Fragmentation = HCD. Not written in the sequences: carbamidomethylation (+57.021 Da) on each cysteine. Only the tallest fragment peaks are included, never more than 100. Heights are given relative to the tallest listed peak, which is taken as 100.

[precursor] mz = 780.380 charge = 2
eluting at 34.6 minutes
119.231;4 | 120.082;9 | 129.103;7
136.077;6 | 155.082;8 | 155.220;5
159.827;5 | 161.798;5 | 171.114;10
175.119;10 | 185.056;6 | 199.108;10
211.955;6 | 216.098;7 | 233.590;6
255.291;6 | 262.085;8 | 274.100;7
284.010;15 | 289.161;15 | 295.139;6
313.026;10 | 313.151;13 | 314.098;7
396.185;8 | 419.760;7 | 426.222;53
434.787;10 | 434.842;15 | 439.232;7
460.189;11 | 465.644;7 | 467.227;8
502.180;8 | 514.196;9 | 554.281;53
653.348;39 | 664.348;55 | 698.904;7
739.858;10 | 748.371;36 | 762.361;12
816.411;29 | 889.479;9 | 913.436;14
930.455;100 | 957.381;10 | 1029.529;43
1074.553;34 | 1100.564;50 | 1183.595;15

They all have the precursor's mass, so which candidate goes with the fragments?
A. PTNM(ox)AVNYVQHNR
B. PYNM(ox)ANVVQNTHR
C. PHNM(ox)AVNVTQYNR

Option A.

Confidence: highly likely, 90%
Fragment ions: 136.077 immonium Y, 171.114 a2, 175.119 y1, 199.108 b2, 216.098 TN internal, 262.085 NM(ox) internal, 289.161 y2, 295.139 b3-H2O, 313.151 b3, 426.222 y3, 460.189 b4, 467.227 b5-CH4SO, 514.196 b5-NH3, 554.281 y4, 653.348 y5, 748.371 p-CH4SO^2, 816.411 y6, 913.436 y7-NH3, 930.455 y7, 1029.529 y8, 1100.564 y9, 1183.595 y10-CH4SO